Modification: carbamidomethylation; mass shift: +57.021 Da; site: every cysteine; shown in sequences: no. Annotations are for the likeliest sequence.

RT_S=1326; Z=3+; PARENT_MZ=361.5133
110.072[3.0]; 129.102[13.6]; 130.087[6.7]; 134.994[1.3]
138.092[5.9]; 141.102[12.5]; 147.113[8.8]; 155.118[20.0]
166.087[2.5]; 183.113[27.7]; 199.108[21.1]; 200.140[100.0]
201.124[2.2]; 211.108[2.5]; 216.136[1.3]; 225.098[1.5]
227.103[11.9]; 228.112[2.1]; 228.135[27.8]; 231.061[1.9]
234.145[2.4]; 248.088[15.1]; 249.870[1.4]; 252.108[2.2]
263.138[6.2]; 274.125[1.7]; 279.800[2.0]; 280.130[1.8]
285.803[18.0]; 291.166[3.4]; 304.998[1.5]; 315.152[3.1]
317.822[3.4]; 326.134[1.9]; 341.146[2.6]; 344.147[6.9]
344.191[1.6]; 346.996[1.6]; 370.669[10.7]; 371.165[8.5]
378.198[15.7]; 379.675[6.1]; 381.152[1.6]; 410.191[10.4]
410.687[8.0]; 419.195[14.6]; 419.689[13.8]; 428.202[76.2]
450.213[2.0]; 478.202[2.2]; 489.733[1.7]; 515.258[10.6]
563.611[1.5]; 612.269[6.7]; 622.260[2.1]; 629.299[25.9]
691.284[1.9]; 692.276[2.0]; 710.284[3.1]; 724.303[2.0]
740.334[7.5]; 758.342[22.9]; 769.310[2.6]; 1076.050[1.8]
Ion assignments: 147.113 y1, 234.145 y2, 291.166 y3, 378.198 y4, 515.258 y5, 629.299 y6, 315.152 y6 2+, 758.342 y7, 379.675 y7 2+, 428.202 y8 2+, 285.803 y8 3+, 228.135 b2, 129.102 y1-H2O, 130.087 y1-NH3, 216.136 y2-H2O, 612.269 y6-NH3, 740.334 y7-H2O, 370.669 y7-H2O 2+, 371.165 y7-NH3 2+, 419.195 y8-H2O 2+, 419.689 y8-NH3 2+, 211.108 b2-NH3, 200.140 a2, 199.108 int. PE-CO, 225.098 int. HS, 227.103 int. PE, 252.108 int. NH, 341.146 int. PEN, 381.152 int. ENH, 478.202 int. PENH, 622.260 int. PENHSG, 110.072 H immonium
Suggested sequence: NLPENHSGSK - 99%
Taxon: Homo sapiens

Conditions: Organism: Homo sapiens. Fragmentation technique: HCD.